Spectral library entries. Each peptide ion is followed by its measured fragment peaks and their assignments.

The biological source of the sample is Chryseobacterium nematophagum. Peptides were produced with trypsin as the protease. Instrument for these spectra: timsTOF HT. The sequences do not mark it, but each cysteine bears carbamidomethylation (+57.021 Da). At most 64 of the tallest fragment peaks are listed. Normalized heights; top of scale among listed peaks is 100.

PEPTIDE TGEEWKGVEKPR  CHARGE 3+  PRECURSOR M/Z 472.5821
225.097 11
327.247 19
355.244 33
400.268 14 y3
413.896 11
426.317 12
426.324 14
430.236 14
444.908 11
451.252 11
454.311 16
466.762 34
467.013 23
467.256 16
470.740 20
484.940 12
497.322 38
500.292 22 y8++
513.349 14
521.280 13
523.337 28
527.279 18
527.620 25
529.311 29 y4
541.346 65
552.297 15
555.810 12 y9-H2O++
564.815 19 y9++
573.308 11
575.801 13
579.651 34
620.330 14 y10-H2O++
629.325 18
631.336 22
631.349 18
648.837 17 y11-H2O++
657.842 59 y11++
658.320 14
671.348 18
675.372 17
678.406 34
685.399 100 y6
704.335 11
706.344 11
759.395 37
786.395 12
806.405 11
812.937 11
813.495 48 y7
813.932 14
818.458 20
846.431 63
856.396 13
873.569 13
923.512 14
931.544 12
942.021 29
975.484 26
1076.540 17
1084.516 18
1195.585 25
1204.637 14
1323.672 19
1340.696 14
Confidence: 0.99

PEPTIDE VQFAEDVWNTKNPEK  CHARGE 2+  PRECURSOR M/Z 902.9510
348.162 2
357.178 1
373.208 5 y3
375.198 2 b3
376.208 2
401.182 1 int(DVW)
446.241 3 b4
463.185 1 int(FAED)
487.250 6 y4
557.269 1 b5-H2O
608.861 1
615.346 2 y5
643.301 2
672.287 1 b6-H2O
680.325 1 y11++
684.333 1
690.293 2
690.312 6 b6
695.341 1
708.347 1
716.393 4 y6
728.358 1
761.372 1
773.348 1
780.389 1 y13-H2O++
789.380 10 b7
789.403 1
789.898 3
809.911 2
812.895 1
816.395 1
830.439 2 y7
844.405 3 y14-H2O++
975.470 1 b8
1016.515 4 y8
1082.836 1
1115.595 2 y9
1230.595 2 y10
1230.634 2
1359.637 2
1359.663 2 y11
1430.701 2 y12
1432.665 1 b12
1577.765 3 y13
1688.821 5 y14-NH3
1705.814 6 y14
1768.854 2
1786.888 3
1802.959 5
1804.076 2
1804.887 100 parent
Confidence: 0.99

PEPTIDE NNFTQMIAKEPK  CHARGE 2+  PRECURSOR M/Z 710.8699
229.094 2 b2
244.166 5 y2
355.198 8 y3-H2O
359.136 4 b3-NH3
361.155 2 int(TQM)
373.206 3 y3
376.163 10 b3
442.173 3
442.268 3 int(IAKE)
444.263 1 int(MIAK)
459.200 3 b4-H2O
460.182 4 b4-NH3
477.212 4 b4
501.305 7 y4
571.213 1
572.342 15 y5
573.307 5
587.245 3
587.264 2 b5-H2O
587.820 2 y10-H2O++
605.269 2 b5
636.320 2
650.824 2
673.370 2
683.353 2
684.336 4
685.425 17 y6
693.347 5
701.365 4
701.854 12
702.256 2
719.279 4 b6-NH3
736.309 5 b6
784.402 2
802.415 7
816.465 19 y7
832.364 2 b7-NH3
849.396 3 b7
903.406 1 b8-NH3
926.503 4
926.516 2 y8-H2O
927.506 4 y8-NH3
930.464 1
944.524 19 y8
949.482 4
1027.558 2 y9-H2O
1028.542 1 y9-NH3
1045.570 31 y9
1045.580 3
1048.527 1 b9
1159.552 3 b10-H2O
1160.542 2 b10-NH3
1174.635 2 y10-H2O
1177.571 8 b10
1192.642 20 y10
1272.633 3
1298.657 3
1306.685 11 y11
1316.659 11
1324.645 2
1369.669 3
1386.679 6
1403.700 22
1420.729 100 parent
Confidence: 0.99

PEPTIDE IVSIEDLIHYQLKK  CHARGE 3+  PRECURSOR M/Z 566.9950
298.134 2
413.272 2 b4
445.186 2
445.201 3
446.194 2
466.287 2
472.289 2
478.270 2
493.302 3
503.927 2
516.356 3 y4
522.825 2
527.301 2 int(LIHY)
541.271 2
551.046 2
563.291 2
588.673 2
590.292 2
611.403 2
625.366 2
635.351 4 y10-NH3++
635.870 3
637.348 2
643.852 4 y10++
643.871 5
655.316 2
670.373 4
679.417 11 y5
680.411 4
689.369 2
700.390 2
700.404 5 y11++
705.368 3
713.370 2
718.900 3
734.917 3 y12-H2O++
739.442 2
743.917 41 y12++
743.920 58
743.943 2
744.439 3
744.884 2
768.364 2
775.445 2
782.964 3
784.448 8 y13-H2O++
793.455 20 y13++
794.022 2
816.450 3
816.474 13 y6
833.972 2
899.419 3
929.547 5 y7
929.577 4
996.484 3
1042.643 2 y8
1212.641 2
1286.706 5 y10
1287.714 16
1433.784 4
1468.827 11 y12-H2O
1486.830 100 y12
1564.889 6
1585.889 24 y13
Confidence: 0.99